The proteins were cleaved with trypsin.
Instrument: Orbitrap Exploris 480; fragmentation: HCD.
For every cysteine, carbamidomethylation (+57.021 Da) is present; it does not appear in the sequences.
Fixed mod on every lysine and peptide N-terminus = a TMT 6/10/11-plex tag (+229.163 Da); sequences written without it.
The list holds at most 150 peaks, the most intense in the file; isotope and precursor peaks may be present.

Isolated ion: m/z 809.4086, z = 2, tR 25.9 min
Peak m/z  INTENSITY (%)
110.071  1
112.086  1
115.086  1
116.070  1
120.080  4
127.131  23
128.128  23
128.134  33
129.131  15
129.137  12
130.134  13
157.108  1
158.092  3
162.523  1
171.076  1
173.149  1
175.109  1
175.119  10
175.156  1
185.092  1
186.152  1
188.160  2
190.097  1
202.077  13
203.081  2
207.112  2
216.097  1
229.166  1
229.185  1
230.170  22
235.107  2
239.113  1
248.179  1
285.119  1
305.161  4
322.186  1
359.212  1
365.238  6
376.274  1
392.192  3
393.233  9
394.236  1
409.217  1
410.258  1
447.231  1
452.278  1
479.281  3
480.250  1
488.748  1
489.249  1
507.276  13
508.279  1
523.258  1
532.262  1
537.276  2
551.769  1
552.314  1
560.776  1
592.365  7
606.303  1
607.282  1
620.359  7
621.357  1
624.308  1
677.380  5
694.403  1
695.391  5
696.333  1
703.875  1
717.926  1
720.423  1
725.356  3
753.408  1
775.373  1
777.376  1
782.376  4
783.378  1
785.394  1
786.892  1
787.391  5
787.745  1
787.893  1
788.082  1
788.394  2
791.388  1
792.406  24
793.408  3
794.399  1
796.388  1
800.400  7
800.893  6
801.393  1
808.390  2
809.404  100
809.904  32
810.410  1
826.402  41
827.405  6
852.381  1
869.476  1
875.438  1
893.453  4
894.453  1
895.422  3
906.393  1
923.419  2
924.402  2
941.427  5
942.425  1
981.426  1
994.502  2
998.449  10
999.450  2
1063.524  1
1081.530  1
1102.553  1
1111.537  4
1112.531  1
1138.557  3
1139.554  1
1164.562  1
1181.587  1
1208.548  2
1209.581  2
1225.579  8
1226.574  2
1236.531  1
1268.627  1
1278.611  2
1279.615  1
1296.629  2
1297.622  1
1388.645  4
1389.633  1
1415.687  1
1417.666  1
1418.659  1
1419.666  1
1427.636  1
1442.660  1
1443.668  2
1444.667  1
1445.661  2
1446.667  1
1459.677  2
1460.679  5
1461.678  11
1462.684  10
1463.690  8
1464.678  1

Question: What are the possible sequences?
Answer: YNLGN(deam)TTSGASFR
Estimated probability: 0.99
Runners-up: none

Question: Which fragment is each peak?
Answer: parent²⁺ (809.404), y8 (826.402), tag reporter (128.134), parent²⁺ M+1 (809.904), b5 (792.406), tag reporter (127.131), tag reporter (128.128), intact tag (230.170), tag reporter (129.131), tag reporter (130.134), b2 (507.276), tag reporter (129.137), y1 (175.119), y10 (998.449), b1 (393.233), y12 (1225.579), parent-H2O²⁺ (800.400), b3 (620.359), a3 (592.365), y8 M+1 (827.405), a1 (365.238), y9 (941.427), b4 (677.380), immonium F (120.080), b6 (893.453), y11 (1111.537), y2-NH3 (305.161), b5 M+1 (793.408), y1-NH3 (158.092), y7 (725.356), y3-NH3 (392.192), b9 (1138.557), a2 (479.281), b11 (1296.629), b7 (994.502), b10 (1209.581), y5 (537.276), internal SF-CO (207.112), y12-NH3 (1208.548), internal SF (235.107), y9-H2O (923.419), y9-NH3 (924.402), y12 M+1 (1226.574), b11-H2O (1278.611), y10 M+1 (999.450), y6 (624.308), y3 (409.217), a11 (1268.627), b8 (1081.530), y2 (322.186), immonium R-NH3 (112.086), b1 M+1 (394.236), b11-H2O M+1 (1279.615), y1-H2O (157.108), internal SGA (216.097), b2 M+1 (508.279), y6-NH3 (607.282), y4 (480.250), y9 M+1 (942.425), y10-NH3 (981.426), y11 M+1 (1112.531), b5-NH3 (775.373), b9 M+1 (1139.554), b6-H2O (875.438), b6 M+1 (894.453), parent²⁺ M+2 (810.410), b3 M+1 (621.357), b11 M+1 (1297.622), b8-H2O (1063.524), y6-H2O (606.303)

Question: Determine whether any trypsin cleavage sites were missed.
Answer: There are none.

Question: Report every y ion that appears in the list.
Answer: y1, y2, y3, y4, y5, y6, y7, y8, y9, y10, y11 and y12.